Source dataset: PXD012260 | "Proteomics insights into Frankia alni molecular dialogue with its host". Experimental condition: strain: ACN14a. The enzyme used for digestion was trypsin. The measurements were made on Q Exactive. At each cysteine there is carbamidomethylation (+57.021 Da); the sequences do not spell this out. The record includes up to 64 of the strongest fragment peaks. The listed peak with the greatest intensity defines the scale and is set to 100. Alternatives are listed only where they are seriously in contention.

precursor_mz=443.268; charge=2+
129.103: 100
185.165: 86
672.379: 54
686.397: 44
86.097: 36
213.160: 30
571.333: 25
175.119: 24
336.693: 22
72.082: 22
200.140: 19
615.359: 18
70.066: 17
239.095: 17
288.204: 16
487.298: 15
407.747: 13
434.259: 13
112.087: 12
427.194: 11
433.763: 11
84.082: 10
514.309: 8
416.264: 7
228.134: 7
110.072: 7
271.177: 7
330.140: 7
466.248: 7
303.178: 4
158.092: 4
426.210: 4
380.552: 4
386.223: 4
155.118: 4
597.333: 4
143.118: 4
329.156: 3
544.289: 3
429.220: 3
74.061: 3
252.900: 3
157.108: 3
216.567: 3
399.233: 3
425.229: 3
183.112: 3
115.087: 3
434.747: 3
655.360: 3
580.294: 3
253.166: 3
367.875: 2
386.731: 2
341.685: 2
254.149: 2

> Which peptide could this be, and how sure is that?
AKAQALAGR [0.99]

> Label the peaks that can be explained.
{"84.082": "immonium K-NH3", "86.097": "immonium L/I", "112.087": "immonium R-NH3", "157.108": "y1-H2O", "158.092": "y1-NH3", "175.119": "y1", "183.112": "b2-NH3", "200.140": "b2", "253.166": "b3-H2O", "254.149": "b3-NH3", "271.177": "b3", "303.178": "y3", "399.233": "b4", "407.747": "y8^2+", "416.264": "y4", "434.259": "precursor-H2O^2+", "487.298": "y5", "615.359": "y6", "686.397": "y7"}

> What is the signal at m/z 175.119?
m/z 175.119 is assigned as y1, that is, the last residue (R), charge 1+.